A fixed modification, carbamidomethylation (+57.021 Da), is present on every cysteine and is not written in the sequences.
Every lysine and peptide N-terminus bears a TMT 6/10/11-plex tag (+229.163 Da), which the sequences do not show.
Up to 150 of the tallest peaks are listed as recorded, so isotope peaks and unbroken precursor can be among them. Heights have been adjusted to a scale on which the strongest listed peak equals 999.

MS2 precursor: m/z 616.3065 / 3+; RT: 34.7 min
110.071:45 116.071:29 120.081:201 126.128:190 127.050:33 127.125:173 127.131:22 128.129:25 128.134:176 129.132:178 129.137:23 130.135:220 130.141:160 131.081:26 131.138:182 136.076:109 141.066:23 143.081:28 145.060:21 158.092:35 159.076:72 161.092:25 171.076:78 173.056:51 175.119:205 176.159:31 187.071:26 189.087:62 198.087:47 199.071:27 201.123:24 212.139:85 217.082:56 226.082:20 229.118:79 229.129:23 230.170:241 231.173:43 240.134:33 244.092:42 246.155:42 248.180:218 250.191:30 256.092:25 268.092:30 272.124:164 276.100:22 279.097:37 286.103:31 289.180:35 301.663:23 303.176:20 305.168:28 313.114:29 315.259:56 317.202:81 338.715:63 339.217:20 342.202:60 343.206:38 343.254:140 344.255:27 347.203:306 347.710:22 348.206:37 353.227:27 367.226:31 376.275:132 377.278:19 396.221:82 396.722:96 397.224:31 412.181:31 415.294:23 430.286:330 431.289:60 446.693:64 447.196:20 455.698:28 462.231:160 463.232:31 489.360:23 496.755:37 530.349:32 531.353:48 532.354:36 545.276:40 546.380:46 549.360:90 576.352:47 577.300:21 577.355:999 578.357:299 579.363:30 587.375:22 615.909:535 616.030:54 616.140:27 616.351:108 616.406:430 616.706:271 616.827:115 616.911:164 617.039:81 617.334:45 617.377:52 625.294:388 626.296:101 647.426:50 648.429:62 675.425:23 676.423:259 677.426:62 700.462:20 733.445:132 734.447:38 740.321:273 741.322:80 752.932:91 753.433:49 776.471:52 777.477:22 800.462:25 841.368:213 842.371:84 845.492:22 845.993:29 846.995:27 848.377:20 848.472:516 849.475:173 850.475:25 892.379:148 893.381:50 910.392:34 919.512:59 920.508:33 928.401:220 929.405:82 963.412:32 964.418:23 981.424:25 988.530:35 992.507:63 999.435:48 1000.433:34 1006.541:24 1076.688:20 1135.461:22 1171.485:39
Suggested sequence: SLFVGDASTDYDTAR
Probability correct: 0.99
Not ruled out: none found
Chemical formula: C77[13C]4H124N19[15N]O29 | Error: +1.6 ppm | Bonds covered: 14 of 14 | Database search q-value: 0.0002 | Residues whose order the peaks leave open: none
Explained peaks: 120.08 is immonium F, 126.13 is reporter, 127.13 is reporter, 127.13 is reporter, 128.13 is reporter, 128.13 is reporter, 129.13 is reporter, 129.14 is reporter, 130.14 is reporter, 130.14 is reporter, 131.08 is internal-AS-CO, 131.14 is reporter, 136.08 is immonium Y, 141.07 is internal-AS-H2O, 145.06 is internal-GD-CO, 158.09 is y1-NH3, 159.08 is internal-AS, 161.09 is internal-ST-CO, 171.08 is internal-ST-H2O, 173.06 is internal-GD, 175.12 is y1, 187.07 is internal-DA, 189.09 is internal-ST, 199.07 is internal-TD-H2O, 217.08 is internal-TD, 229.13 is y2-NH3, 230.17 is whole tag, 231.17 is whole tag iso1, 244.09 is internal-GDA, 246.16 is y2, 272.12 is internal-VGD, 279.10 is internal-DY, 317.20 is b1, 347.20 is y3, 348.21 is y3 iso1, 412.18 is y7-H2O++, 430.29 is b2, 431.29 is b2 iso1, 455.70 is y8-H2O++, 462.23 is y4, 463.23 is y4 iso1, 549.36 is a3, 577.36 is b3, 578.36 is b3 iso1, 579.36 is b3 iso2, 625.29 is y5, 626.30 is y5 iso1, 648.43 is a4, 676.42 is b4, 677.43 is b4 iso1, 733.45 is b5, 734.45 is b5 iso1, 740.32 is y6, 741.32 is y6 iso1, 841.37 is y7, 842.37 is y7 iso1, 848.47 is b6, 849.48 is b6 iso1, 850.48 is b6 iso2, 910.39 is y8-H2O, 919.51 is b7, 920.51 is b7 iso1, 928.40 is y8, 929.41 is y8 iso1, 981.42 is y9-H2O, 988.53 is b8-H2O, 999.44 is y9, 1000.43 is y9 iso1, 1006.54 is b8, 1171.49 is y11

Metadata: Species sampled: Oceanidesulfovibrio marinus. Conditions of this sample: run type: fraction series; strain: CS1; material: cells. The proteins underwent trypsin digestion. Measured on Q Exactive Plus (HCD).